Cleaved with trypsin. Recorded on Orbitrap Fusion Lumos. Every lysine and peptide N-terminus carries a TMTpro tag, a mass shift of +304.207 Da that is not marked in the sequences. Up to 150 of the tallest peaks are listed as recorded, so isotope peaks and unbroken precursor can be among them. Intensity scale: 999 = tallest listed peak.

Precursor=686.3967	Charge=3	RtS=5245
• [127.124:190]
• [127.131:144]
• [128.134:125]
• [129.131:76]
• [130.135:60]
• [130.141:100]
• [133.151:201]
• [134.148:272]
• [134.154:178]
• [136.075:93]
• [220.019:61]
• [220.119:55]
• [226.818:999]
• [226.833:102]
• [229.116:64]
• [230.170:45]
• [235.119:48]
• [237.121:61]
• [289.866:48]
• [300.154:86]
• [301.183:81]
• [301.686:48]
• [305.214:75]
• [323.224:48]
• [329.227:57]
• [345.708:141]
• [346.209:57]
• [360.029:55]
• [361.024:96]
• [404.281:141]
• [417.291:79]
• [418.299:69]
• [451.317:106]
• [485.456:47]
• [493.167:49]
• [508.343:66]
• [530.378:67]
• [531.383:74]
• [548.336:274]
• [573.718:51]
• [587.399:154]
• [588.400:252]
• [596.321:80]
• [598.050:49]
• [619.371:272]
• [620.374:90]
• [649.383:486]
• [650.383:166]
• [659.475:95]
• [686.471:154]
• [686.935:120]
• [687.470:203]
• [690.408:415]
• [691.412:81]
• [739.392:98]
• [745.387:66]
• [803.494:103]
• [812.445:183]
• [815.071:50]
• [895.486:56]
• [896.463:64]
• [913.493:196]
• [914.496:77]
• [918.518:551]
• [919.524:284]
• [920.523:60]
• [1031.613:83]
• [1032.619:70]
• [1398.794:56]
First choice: VSQALDILTYTN(-17.03)K
How sure: leaning
Runners-up: none close
Annotation: 127.12 = reporter ion, 127.13 = reporter ion, 128.13 = reporter ion, 129.13 = reporter ion, 130.14 = reporter ion, 130.14 = reporter ion, 133.15 = reporter ion, 134.15 = reporter ion, 134.15 = reporter ion, 136.08 = immonium Y, 229.12 = internal LD, 300.15 = internal ALD, 305.21 = tag ion, 404.28 = b1+, 451.32 = y1+, 548.34 = y2+, 619.37 = b3+, 620.37 = b3+ isotope, 649.38 = y3+, 650.38 = y3+ isotope, 690.41 = b4+, 691.41 = b4+ isotope, 803.49 = b5+, 812.45 = y4+, 895.49 = y5-H2O+, 896.46 = y5-NH3+, 913.49 = y5+, 914.50 = y5+ isotope, 918.52 = b6+, 919.52 = b6+ isotope, 920.52 = b6+ 2nd isotope, 1031.61 = b7+, 1032.62 = b7+ isotope